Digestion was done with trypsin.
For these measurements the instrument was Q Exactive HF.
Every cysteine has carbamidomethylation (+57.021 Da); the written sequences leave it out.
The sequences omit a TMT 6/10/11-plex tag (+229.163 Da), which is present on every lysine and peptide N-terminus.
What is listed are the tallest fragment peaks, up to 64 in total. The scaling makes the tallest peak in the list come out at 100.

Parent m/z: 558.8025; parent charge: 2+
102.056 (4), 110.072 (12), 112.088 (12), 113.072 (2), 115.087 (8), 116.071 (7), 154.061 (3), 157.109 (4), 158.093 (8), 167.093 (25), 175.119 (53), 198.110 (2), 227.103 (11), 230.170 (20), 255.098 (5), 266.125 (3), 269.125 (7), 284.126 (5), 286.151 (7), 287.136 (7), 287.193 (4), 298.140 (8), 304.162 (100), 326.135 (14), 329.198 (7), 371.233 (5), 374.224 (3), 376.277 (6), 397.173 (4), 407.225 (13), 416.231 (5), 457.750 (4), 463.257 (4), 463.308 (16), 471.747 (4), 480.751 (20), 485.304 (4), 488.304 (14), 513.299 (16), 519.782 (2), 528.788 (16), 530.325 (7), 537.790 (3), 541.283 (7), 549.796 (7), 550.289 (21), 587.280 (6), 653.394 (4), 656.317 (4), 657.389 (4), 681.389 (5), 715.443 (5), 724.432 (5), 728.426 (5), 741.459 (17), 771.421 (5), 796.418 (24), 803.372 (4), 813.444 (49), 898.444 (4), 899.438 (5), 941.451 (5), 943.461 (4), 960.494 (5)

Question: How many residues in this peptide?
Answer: Its length is 8 residues.

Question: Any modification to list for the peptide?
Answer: No.

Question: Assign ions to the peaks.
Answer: imm. E at 102.06; imm. R-NH3 at 112.09; y1-H2O at 157.11; y1-NH3 at 158.09; y1 at 175.12; cleaved tag at 230.17; internal-PAD at 284.13; y2-H2O at 286.15; y2-NH3 at 287.14; b1 at 287.19; y2 at 304.16; b2 at 374.22; b6 2+ at 407.23; b7 2+ at 471.75; b3-NH3 at 513.30; b3 at 530.33; precursor-H2O 2+ at 549.80; precursor-NH3 2+ at 550.29; y5 at 587.28; b5-NH3 at 681.39; b6-NH3 at 796.42; b6 at 813.44

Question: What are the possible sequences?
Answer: GSRPADER (near certain, 98%)